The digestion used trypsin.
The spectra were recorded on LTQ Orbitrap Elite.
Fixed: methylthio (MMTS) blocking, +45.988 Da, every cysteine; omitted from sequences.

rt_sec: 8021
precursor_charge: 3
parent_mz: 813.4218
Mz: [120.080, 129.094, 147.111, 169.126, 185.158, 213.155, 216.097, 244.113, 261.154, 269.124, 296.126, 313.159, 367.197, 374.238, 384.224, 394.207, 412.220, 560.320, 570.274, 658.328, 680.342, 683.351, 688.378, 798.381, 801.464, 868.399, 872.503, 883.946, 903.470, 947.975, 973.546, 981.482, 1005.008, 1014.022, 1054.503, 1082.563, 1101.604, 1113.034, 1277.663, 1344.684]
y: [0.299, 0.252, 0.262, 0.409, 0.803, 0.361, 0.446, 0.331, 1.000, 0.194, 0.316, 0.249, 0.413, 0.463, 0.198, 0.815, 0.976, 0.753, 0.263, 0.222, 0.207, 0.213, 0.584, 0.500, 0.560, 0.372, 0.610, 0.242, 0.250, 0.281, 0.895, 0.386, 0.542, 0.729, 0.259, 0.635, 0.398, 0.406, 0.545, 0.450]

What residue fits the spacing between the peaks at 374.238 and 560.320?
With a residue mass of 186.079, tryptophan (W) matches the gap of 186.082.

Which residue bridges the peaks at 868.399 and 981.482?
Difference 113.083, in line with leucine or isoleucine (L/I) (residue mass 113.084).

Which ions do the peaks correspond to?
mz,ion
147.111,y1
261.154,y2
374.238,y3
560.320,y4
688.378,y5
801.464,y6
872.503,y7
973.546,y8
1101.604,y9
1344.684,y11
1014.022,y18++
216.097,b2
412.220,b4
680.342,b7
868.399,b9
981.482,b10
1005.008,y18-H2O++
296.126,b3-NH3
394.207,b4-H2O
384.224,a4
269.124,PGN internal
570.274,PGNMGL internal

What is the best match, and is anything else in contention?
QSPVPGNMGLLDQQTALQWINK (98%)

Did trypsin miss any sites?
Count: 0.

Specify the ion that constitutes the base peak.
The ion y2 gives the peak at m/z 261.154; it corresponds to the last 2 residues (NK), charge 1+.

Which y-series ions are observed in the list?
y1, y2, y3, y4, y5, y6, y7, y8, y9, y11 and y18.

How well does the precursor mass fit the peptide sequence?
A theoretical m/z of 813.4214 puts the error at +0.5 ppm.